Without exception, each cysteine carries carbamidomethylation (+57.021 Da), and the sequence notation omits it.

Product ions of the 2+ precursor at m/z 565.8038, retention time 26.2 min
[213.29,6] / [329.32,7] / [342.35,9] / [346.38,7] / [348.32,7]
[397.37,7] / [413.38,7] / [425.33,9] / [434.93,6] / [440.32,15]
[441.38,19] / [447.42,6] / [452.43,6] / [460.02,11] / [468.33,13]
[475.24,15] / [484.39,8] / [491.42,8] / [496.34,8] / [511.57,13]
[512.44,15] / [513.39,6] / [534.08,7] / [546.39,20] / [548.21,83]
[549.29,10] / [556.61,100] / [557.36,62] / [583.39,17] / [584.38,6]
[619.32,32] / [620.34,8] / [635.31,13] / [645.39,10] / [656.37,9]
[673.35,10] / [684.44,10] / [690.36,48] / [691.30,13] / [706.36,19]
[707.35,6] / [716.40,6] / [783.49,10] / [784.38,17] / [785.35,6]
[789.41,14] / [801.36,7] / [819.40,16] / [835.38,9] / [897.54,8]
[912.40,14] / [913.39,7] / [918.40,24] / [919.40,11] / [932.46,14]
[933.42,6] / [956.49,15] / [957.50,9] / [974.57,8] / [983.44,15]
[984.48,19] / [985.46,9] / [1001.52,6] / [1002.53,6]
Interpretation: LVEVAAGCGVR (99%)
Mods: only the fixed ones
Formula: C47H83N15O15S
Error: +1.5 ppm
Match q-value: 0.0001
Peak assignments:
precursor-18(2+): 556.61
y5: 548.21
y7: 690.36
y6: 619.32
y9: 918.40
b4: 441.38
b6: 583.39
b5: 512.44
b10: 956.49
y8: 789.41
y7+i: 691.30
y9(2+): 460.02
y9+i: 919.40
y5+i: 549.29
y7-17: 673.35
b3: 342.35
b10+i: 957.50
y6+i: 620.34
y4: 491.42
a4: 413.38
b2: 213.29
b5+i: 513.39
b6+i: 584.38

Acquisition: Sample source (organism): Chlamydomonas reinhardtii. Sample conditions: run type: fraction series; material: whole cells; fraction: 50. Proteolysis was carried out with trypsin. The experiment used CID for fragmentation. Fragments were measured at unit resolution, so match them within 0.5 m/z.